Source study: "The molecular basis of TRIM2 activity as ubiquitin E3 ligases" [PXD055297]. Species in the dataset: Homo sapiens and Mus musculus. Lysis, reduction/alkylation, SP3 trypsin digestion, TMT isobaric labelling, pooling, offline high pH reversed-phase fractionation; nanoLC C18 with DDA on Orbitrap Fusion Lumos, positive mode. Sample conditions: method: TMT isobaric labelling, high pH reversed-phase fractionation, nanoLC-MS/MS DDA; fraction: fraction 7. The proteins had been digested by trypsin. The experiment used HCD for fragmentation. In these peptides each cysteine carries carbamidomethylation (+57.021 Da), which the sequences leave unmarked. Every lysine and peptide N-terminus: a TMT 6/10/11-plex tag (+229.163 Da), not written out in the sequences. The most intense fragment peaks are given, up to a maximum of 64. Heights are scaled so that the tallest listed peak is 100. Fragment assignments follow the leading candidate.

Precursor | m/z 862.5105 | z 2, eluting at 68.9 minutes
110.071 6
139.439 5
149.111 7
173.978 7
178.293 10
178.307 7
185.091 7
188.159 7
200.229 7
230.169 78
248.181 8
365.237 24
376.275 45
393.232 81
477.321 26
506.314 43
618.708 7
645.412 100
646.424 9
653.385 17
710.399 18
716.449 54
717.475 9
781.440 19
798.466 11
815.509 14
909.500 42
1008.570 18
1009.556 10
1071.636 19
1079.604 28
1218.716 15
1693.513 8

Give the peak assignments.
645.41 [y4]; 393.23 [b1]; 230.17 [cleaved tag]; 716.45 [y5]; 376.28 [y1]; 506.31 [b2]; 909.50 [b6]; 1079.60 [b8]; 477.32 [y2]; 365.24 [a1]; 781.44 [b5]; 1071.64 [y9]; 1008.57 [b7]; 710.40 [b4]; 653.39 [b3]; 1218.72 [y10]; 815.51 [y6]

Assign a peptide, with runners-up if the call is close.
- YIFGAQVAPATK, 0.99

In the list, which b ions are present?
b1, b2, b3, b4, b5, b6, b7 and b8.